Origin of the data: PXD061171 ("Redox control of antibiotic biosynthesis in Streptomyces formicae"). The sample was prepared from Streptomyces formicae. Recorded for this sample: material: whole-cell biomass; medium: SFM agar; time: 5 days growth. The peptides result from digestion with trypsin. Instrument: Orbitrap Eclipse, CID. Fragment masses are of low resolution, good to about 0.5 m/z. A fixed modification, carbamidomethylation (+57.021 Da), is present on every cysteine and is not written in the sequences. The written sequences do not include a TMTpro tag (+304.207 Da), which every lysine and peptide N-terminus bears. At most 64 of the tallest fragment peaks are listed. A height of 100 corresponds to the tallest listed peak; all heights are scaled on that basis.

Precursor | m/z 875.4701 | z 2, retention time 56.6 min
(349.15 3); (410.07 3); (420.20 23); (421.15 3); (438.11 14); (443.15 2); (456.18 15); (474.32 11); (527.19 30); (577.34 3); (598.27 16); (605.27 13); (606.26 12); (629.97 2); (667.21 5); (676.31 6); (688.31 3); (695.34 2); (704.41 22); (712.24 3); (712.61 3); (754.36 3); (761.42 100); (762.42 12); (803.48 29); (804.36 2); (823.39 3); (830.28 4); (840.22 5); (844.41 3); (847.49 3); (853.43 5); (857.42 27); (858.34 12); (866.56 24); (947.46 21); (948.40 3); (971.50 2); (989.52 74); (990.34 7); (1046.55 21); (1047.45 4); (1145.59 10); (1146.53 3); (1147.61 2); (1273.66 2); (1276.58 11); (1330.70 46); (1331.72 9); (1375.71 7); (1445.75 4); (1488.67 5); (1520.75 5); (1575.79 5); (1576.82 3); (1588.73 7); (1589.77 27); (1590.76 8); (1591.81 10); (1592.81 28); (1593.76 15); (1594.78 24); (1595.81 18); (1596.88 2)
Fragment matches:
761.42: y7
989.52: b7
1330.70: y13
803.48: b5
857.42: b6-NH3
866.56: prec-H2O++
420.20: b1
704.41: y6 or b4
947.46: y9
1046.55: y10 or b8
605.27: b3
858.34: b6-NH3 M+1
762.42: y7 M+1
1276.58: b10
474.32: y4
1145.59: y11
1331.72: y13 M+1
1375.71: b11
990.34: b7 M+1
676.31: a4
1488.67: b12
1575.79: b13
948.40: y9 M+1
421.15: b1 M+1
1146.53: y11 M+1
1576.82: b13 M+1
577.34: a3
1147.61: b9
971.50: b7-H2O
1273.66: y12
804.36: b5 M+1
Rank 1: DGQVVADGTEVISR
Match probability: 99%
Other contenders: nothing close
Molecular formula: C67[13C]7H125N19[15N]2O27 | Calculated mass: 1748.9229 Da | Precursor mass error: +1.6 ppm | Intensity explained: 64% | Cleavages seen: 10 of 13 | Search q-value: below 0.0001 | Residues whose order the peaks leave open: A6-D7, G8-T9